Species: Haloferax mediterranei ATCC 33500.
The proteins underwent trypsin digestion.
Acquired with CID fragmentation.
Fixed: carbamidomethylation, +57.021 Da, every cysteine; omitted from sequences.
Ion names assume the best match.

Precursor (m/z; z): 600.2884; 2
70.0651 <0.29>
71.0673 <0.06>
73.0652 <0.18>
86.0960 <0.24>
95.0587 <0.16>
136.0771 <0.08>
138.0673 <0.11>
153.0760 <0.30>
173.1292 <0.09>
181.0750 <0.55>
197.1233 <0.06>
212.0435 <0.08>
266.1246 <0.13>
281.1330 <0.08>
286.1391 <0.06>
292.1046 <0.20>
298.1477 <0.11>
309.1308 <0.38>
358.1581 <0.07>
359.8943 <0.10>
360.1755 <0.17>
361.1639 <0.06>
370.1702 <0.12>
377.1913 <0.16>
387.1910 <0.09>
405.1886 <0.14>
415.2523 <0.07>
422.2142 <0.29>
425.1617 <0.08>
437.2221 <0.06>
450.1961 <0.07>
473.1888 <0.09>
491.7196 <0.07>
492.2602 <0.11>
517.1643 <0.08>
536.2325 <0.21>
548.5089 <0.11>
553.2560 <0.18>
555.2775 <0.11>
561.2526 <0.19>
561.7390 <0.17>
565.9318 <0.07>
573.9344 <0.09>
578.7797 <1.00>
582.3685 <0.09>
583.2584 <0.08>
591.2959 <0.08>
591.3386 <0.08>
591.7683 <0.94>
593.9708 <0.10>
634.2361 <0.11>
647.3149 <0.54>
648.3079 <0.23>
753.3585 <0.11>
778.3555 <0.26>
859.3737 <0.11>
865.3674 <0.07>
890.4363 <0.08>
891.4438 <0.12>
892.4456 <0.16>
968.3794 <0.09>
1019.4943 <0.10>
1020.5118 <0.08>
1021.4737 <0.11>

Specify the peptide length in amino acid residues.
Residue count: 9.

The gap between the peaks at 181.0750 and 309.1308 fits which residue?
The gap comes to 128.0558. The residue that fits is glutamine (Q), residue mass 128.0586.

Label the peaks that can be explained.
* 647.3149 = y5
* 778.3555 = y6
* 891.4438 = y7
* 1019.4943 = y8
* 181.0750 = b1
* 309.1308 = b2
* 422.2142 = b3
* 553.2560 = b4
* 370.1702 = y3-NH3
* 437.2221 = y7-H2O^2+
* 292.1046 = b2-NH3
* 405.1886 = b3-NH3
* 536.2325 = b4-NH3
* 153.0760 = a1
* 281.1330 = a2
* 591.7683 = parent-NH3^2+
* 70.0651 = immonium P
* 86.0960 = immonium L/I
* 136.0771 = immonium Y
* 71.0673 = immonium P 13C

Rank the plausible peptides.
(+43.01)-HQIMPYPDR (90%)

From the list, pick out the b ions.
b1, b2, b3 and b4.